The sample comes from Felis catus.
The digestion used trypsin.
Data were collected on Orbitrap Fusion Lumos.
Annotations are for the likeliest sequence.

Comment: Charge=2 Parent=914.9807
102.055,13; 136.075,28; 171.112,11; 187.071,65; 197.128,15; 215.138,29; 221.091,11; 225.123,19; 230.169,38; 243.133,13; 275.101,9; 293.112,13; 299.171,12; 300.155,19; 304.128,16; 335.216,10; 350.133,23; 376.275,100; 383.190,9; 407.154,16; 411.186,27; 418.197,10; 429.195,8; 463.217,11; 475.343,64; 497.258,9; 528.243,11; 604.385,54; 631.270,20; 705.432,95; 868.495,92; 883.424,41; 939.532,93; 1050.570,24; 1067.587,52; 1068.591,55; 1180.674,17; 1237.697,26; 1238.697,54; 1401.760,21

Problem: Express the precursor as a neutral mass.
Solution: In daltons, 1827.947, from (m/z − 1.00728) × 2.

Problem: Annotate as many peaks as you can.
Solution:
| m/z | ion |
|---|---|
| 376.275 | y1 +K[TMT6plex] |
| 475.343 | y2 +V |
| 604.385 | y3 +E |
| 705.432 | y4 +T |
| 868.495 | y5 +Y |
| 939.532 | y6 +A |
| 1067.587 | y7 +Q |
| 1180.674 | y8 +L |
| 1237.697 | y9 +G |
| 243.133 | b2 +EL |
| 300.155 | b3 +G |
| 429.195 | b4 +E |
| 1050.570 | y7-NH3 |
| 225.123 | b2-H2O |
| 411.186 | b4-H2O |
| 631.270 | b6-H2O |
| 102.055 | a1 |
| 215.138 | a2 |
| 171.112 | int LG |
| 187.071 | int GE |
| 221.091 | int YG |
| 275.101 | int EY-H2O |
| 293.112 | int EY |
| 299.171 | int GLQ |
| 350.133 | int GEY |
| 407.154 | int GEYG |
| 463.217 | int LGEY |
| 136.075 | immonium Y |
| 230.169 | intact tag |
| 1068.591 | y7 13C |

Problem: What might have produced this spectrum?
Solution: ELGEYGLQAYTEVK[TMT6plex]
ID confidence: 0.99

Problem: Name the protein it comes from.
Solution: Aldehyde dehydrogenase domain-containing protein (ALDH2, A0ABI8ADG5), residues 493 to 506.

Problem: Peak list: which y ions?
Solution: y1, y2, y3, y4, y5, y6, y7, y8 and y9.

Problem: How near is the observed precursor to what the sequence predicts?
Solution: The computed m/z is 914.9801; the error is therefore +0.6 ppm.

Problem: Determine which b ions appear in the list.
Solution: b2, b3 and b4.